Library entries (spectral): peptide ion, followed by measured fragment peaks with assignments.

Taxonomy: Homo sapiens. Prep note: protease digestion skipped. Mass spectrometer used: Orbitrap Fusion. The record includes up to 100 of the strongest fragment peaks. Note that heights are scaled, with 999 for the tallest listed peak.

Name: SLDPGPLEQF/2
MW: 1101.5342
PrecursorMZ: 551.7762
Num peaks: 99
84.04 120 E-H2O immonium
86.10 270 L/I immonium
87.06 13
101.07 55 Q immonium
102.05 60 E immonium
108.29 10
120.08 334 F immonium
127.09 37 int(PG-CO)
128.11 12
129.07 24
132.10 42
136.08 35
143.12 22
146.23 11
147.08 24
155.08 105 int(PG)
157.13 16
157.91 13
166.09 322 y1
173.13 469 a2
173.48 82
183.15 91 int(PL-CO)
185.09 18
185.16 20
187.14 15
197.13 13
201.12 262 b2
207.51 11
208.69 12
211.14 44 int(PL)
212.10 11
229.12 27 int(LD)
231.11 58
239.10 40
240.17 31
243.13 13 int(LE)
244.17 12
252.13 53 int(PGP)
257.20 15
258.11 25 int(EQ)
268.17 29 int(GPL)
269.16 16
270.11 20 int(DPG)
276.13 112 y2-H2O
277.12 138 y2-NH3
279.12 86
294.15 94 y2
295.09 30
295.12 17
309.13 24
316.15 448 b3
337.22 102
340.19 56 int(PLE)
365.22 74 int(PGPL)
375.74 13
388.15 29
397.21 27 int(GPLE)
401.20 20
405.18 22 y3-H2O
405.21 32
406.16 40 y3-NH3
413.20 32 b4
423.19 62 y3
448.26 17
451.71 15
464.02 16
466.27 19
468.25 33 int(PLEQ)
469.24 38
470.23 98 b5
479.19 80
480.25 25
494.26 70 int(PGPLE)
511.29 14
542.77 16 parent-H2O++
561.25 15
564.26 15
564.52 19
564.65 16
567.28 36 b6
609.29 42
622.32 83 int(PGPLEQ)
633.33 144 y5
680.36 254 b7
690.35 47 y6
737.35 49
769.38 20 y7-H2O
770.37 92 y7-NH3
787.32 17
787.40 999 y7
809.40 343 b8
810.68 19
902.43 175 y8
919.46 22 b9-H2O
937.46 404 b9
953.43 21
960.52 21
1101.45 35
1102.54 251 parent
Reliability: confident, 99%

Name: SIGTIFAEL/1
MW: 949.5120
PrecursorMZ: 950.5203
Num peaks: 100
157.13 118
159.08 78 int(GT)
169.13 48
171.11 43 int(IG)
173.09 42 int(AE-CO)
173.13 575 a2
173.48 221
183.11 37
185.13 128
187.14 46 int(TI-CO)
191.12 109 int(FA-CO)
197.13 42 int(TI-H2O)
201.09 73 int(AE)
201.12 333 b2
207.11 35
209.13 40
215.14 50 int(TI)
219.11 147 int(FA)
226.15 110
227.14 47
233.16 82 int(IF-CO)
241.19 41
243.13 155 y2-H2O
245.10 31
253.19 43
254.15 381 int(IGT-H2O)
258.14 91 b3
259.18 37
261.14 46 y2
261.16 86 int(IF)
269.19 46
272.16 187 int(IGT)
275.18 38
282.14 35
288.13 52
306.14 74
313.19 48
314.17 101 y3-H2O
323.17 165
325.19 127
332.20 47 int(IFA)
341.18 487 b4-H2O
343.20 112
348.15 80 int(FAE)
357.25 47
359.19 211 b4
383.19 30
391.23 57
409.21 40
409.24 52
412.22 32
417.18 38
419.23 106 int(GTIF)
426.27 82
433.24 47 int(TIFA)
436.26 161
444.28 49 a5
447.23 50
448.23 80
449.23 49
452.21 29
454.23 54
454.27 228 b5-H2O
456.28 54
461.24 56 y4-H2O
470.24 80
472.28 81 b5
479.25 111 y4
488.25 102
490.26 45
504.32 38
530.26 36
541.28 71
559.28 119
562.17 29
566.69 42
566.74 36
573.34 63
574.32 44 y5-H2O
583.32 65
585.32 91
592.33 53 y5
601.33 128 b6-H2O
617.29 30
619.35 123 b6
644.38 45
654.35 88
672.37 379 b7-H2O
688.33 60
690.38 191 b7
706.34 58
750.40 115 y7
766.39 39
773.42 43
783.40 60
791.43 34 a8
801.41 693 b8-H2O
819.42 999 b8
914.50 76
932.51 273 parent-H2O
Reliability: confident, 99%